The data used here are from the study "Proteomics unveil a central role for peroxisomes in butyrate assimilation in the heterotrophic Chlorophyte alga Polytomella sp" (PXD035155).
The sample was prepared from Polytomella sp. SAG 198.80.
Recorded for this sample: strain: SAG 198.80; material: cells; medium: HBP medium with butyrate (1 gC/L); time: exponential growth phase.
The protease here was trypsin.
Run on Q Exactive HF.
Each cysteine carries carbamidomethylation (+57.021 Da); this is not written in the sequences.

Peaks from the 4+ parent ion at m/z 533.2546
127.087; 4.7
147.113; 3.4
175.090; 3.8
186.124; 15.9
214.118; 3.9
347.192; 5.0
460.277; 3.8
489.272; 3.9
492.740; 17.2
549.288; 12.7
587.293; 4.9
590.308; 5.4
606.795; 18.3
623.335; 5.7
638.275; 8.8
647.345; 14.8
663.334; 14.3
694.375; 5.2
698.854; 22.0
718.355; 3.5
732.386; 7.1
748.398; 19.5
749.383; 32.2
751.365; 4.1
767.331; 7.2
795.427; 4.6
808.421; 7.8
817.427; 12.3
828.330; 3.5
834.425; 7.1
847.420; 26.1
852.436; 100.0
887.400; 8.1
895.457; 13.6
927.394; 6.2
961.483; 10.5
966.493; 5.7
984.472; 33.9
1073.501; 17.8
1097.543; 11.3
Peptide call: AMGCNVTAIDIHDDKAAEAK
P(correct): 99%
Share of listed intensity explained: 45%
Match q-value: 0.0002
From protein: Alcohol dehydrogenase-like C-terminal domain-containing protein (PPAR00522_LOCUS15429, A0A7S0V6N0)
Observed mass: 2128.989 Da
Order not shown by the fragments: A1-V6, D14-K15, E18-A19
Peak labels: {"147.113": "y1", "175.090": "a2", "186.124": "int NV-CO", "214.118": "int NV", "347.192": "y3", "489.272": "y5", "492.740": "y9++", "549.288": "y10++", "606.795": "y11++", "663.334": "y12++", "698.854": "y13++", "732.386": "y7", "749.383": "y14++", "847.420": "y8", "984.472": "y9", "1097.543": "y10"}